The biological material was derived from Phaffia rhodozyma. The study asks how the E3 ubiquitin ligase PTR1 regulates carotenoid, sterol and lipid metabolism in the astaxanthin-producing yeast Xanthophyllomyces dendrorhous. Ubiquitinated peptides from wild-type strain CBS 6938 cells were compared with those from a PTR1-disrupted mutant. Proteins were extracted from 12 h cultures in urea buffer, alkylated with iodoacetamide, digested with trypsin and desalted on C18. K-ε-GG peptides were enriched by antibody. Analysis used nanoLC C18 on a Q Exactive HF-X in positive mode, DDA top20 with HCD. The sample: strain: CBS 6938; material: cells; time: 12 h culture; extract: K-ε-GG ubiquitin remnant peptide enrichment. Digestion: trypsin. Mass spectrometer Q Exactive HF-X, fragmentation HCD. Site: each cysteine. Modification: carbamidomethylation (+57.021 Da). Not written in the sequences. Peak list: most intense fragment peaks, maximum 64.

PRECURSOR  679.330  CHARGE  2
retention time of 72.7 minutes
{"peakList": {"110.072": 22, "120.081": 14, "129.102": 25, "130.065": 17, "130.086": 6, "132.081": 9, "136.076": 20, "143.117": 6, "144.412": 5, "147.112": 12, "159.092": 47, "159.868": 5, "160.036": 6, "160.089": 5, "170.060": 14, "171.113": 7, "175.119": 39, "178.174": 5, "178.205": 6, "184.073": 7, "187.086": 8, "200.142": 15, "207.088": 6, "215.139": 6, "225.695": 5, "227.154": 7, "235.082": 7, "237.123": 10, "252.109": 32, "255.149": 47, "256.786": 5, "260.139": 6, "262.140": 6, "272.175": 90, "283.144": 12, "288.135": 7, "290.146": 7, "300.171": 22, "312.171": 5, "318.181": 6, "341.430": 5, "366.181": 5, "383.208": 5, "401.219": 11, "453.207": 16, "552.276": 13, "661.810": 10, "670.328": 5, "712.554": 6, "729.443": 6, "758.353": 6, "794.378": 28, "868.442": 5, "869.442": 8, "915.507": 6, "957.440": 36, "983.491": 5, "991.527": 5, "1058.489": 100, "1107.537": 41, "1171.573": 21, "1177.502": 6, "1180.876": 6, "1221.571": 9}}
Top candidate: WLTYNQVYDR - 99%
Elemental formula: C63H88N16O18
Intensity explained: 49%
Bond coverage: 8 of 9
Protein match: Acyl-CoA synthetase (A0A0F7SRA7)
Residues: 275-284
Taxon: Phaffia rhodozyma
Neutral mass: 1356.645 Da
Stretches of unproven order: N5-Q6
Annotation:
- 136.076: imm Y
- 159.092: imm W
- 175.119: y1
- 215.139: internal LT
- 272.175: a2
- 290.146: y2
- 300.171: b2
- 383.208: b3-18
- 401.219: b3
- 453.207: y3
- 552.276: y4
- 670.328: p-18^2
- 794.378: y6
- 957.440: y7
- 1058.489: y8
- 1171.573: y9